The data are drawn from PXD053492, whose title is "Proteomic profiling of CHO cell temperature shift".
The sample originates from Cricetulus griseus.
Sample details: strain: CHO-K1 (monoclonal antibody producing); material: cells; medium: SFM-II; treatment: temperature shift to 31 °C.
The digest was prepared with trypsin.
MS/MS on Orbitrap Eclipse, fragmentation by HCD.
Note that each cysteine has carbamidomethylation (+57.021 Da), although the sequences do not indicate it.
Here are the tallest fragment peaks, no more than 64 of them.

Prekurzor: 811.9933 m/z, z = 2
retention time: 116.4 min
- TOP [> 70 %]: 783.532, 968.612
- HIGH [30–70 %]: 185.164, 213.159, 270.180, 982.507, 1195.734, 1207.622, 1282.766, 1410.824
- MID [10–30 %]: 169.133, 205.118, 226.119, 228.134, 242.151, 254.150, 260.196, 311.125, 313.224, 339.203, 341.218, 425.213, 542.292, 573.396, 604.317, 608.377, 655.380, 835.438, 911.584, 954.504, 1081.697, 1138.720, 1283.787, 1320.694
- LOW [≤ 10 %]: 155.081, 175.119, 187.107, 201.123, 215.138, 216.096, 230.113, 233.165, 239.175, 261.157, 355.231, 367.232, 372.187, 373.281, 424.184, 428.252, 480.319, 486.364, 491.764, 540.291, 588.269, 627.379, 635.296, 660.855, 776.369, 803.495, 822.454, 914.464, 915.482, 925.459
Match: VLGASGGIGQPLSLLLK - 99%
Chemical formula: C74H131N19O21; Calculated monoisotopic mass: 1621.9767 Da; Intensity explained: 62%; Bonds covered: 13 of 16; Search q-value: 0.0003; Neutral mass: 1621.972 Da; Specificity: one end was not made by the enzyme
Assignments: 260.196 = y2, 373.281 = y3, 486.364 = y4, 573.396 = y5, 783.532 = y7, 911.584 = y8, 968.612 = y9, 1081.697 = y10, 1138.720 = y11, 1195.734 = y12, 1282.766 = y13, 1410.824 = y15, 213.159 = b2, 270.180 = b3, 341.218 = b4, 428.252 = b5, 542.292 = b7, 655.380 = b8, 822.454 = b10-H2O, 185.164 = a2, 313.224 = a4, 627.379 = a8, 201.123 = internal-LS, 216.096 = internal-GAS, 226.119 = internal-QP, 228.134 = internal-GGI, 242.151 = internal-LGA, 339.203 = internal-QPL